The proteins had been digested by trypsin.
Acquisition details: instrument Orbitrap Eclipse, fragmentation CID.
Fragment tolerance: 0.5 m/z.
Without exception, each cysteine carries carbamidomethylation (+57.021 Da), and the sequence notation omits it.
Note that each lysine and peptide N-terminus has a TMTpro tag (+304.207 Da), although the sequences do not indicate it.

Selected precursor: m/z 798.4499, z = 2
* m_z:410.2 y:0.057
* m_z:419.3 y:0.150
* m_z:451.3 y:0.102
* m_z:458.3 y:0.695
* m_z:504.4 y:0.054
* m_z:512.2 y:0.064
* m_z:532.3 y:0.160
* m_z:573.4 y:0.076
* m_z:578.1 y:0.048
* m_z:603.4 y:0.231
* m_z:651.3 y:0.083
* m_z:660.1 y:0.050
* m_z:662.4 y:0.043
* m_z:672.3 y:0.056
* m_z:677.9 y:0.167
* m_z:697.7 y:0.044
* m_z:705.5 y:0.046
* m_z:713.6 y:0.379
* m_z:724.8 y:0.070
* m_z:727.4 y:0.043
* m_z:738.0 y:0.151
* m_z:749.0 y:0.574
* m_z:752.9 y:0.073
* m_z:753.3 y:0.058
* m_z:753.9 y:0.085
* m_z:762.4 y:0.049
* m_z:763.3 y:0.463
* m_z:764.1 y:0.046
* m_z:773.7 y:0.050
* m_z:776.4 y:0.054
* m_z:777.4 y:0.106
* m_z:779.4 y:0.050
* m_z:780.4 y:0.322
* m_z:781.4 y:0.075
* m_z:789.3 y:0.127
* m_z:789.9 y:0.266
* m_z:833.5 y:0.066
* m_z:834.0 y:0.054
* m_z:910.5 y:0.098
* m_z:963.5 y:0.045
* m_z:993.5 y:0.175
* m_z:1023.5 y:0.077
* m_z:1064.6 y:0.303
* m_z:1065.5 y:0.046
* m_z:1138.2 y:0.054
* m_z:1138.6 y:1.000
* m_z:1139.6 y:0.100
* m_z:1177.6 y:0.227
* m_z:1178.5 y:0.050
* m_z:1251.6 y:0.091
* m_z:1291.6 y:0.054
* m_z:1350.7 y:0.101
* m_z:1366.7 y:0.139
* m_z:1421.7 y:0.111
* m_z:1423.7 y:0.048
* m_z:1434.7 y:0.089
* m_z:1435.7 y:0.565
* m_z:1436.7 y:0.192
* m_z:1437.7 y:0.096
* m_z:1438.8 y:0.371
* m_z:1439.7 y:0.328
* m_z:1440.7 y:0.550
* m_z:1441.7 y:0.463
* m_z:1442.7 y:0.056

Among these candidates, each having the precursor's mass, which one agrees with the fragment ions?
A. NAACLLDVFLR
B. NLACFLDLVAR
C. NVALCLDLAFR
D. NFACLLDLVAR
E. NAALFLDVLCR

It is B, NLACFLDLVAR.

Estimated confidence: near certain
Marked peaks: 1138.6 [b7], 458.3 [y4], 763.3 [b4], 1064.6 [y9], 603.4 [b3], 1177.6 [y10], 993.5 [y8], 532.3 [b2], 419.3 [b1], 789.3 [precursor-18^2+], 1421.7 [b10], 1350.7 [b9], 1139.6 [b7 isotope], 910.5 [b5], 1251.6 [b8], 1023.5 [b6], 573.4 [y5], 833.5 [y7], 504.4 [a2], 1178.5 [y10 isotope], 1065.5 [y9 isotope]